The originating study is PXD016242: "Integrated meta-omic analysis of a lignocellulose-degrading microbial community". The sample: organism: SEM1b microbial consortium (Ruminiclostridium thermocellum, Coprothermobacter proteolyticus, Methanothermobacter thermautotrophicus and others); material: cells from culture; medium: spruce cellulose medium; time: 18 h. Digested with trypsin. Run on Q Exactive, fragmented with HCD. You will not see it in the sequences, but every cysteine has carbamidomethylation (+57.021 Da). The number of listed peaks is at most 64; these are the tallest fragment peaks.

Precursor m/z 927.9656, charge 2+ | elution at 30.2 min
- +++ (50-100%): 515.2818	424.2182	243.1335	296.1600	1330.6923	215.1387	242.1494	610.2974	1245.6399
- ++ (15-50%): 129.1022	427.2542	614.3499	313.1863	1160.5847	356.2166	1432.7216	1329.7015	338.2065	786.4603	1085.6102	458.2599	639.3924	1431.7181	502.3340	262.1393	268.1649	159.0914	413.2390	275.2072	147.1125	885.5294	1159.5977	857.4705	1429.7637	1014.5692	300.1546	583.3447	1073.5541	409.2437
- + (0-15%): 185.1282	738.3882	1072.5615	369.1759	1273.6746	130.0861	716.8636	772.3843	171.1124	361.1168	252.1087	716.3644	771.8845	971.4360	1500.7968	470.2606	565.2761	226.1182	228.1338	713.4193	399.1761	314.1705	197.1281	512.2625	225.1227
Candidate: (-17.03)-QALQWCAEVFHNLKK (0.99)
Molecular formula: C85H127N23O22S
Mass error: -4.3 ppm
Backbone bonds with an ion: 11 of 14
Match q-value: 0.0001
Protein match: Enolase (eno, L7VLP4)
Position in protein: 179-193
Observed mass: 1853.917 Da
Residues whose order the peaks leave open: Q1-L3, N12-L13
Ion assignments: y1 +K = 147.1125, y2 +K = 275.2072, y4 +NL = 502.3340, y5 +H = 639.3924, y6 +F = 786.4603, y7 +V = 885.5294, y8 +E = 1014.5692, y9 +A = 1085.6102, y10 +C = 1245.6399, y11 +W = 1431.7181, y11^2+ = 716.3644, b3 +(-17.03)-QAL = 296.1600, b4 +Q = 424.2182, b5 +W = 610.2974, y1-H2O = 129.1022, y1-NH3 = 130.0861, y12-NH3^2+ = 771.8845, a3 = 268.1649, int. AEV = 300.1546, int. ALQ = 313.1863, int. CAE = 361.1168, int. FHN = 399.1761, int. FHNL = 512.2625, imm(W) = 159.0914, y11^2+ iso1 = 716.8636, y12-NH3^2+ iso1 = 772.3843, y11 iso1 = 1432.7216